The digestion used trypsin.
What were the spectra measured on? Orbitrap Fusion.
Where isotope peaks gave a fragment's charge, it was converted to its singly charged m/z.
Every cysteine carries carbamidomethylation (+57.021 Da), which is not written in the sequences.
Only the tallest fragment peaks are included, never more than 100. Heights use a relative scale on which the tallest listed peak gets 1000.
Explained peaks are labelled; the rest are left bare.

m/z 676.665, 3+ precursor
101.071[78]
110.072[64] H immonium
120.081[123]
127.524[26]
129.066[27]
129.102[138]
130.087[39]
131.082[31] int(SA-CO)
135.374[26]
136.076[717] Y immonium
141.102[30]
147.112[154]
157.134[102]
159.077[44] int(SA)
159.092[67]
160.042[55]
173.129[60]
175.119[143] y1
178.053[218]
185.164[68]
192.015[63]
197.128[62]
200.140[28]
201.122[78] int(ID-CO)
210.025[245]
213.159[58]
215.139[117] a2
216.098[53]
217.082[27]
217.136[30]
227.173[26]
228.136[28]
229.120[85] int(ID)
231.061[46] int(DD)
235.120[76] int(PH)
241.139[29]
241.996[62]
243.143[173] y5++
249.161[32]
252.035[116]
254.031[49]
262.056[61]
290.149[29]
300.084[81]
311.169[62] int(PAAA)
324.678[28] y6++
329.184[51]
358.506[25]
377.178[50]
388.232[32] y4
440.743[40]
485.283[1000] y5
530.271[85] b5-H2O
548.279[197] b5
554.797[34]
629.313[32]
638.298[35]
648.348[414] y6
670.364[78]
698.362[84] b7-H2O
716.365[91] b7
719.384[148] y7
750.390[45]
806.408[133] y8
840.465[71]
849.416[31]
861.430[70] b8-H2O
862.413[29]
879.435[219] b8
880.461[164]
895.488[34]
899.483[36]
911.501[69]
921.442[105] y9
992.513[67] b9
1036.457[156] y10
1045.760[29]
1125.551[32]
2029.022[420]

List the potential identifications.
ELPHAPAYIDDSAYPAAAR - 0.99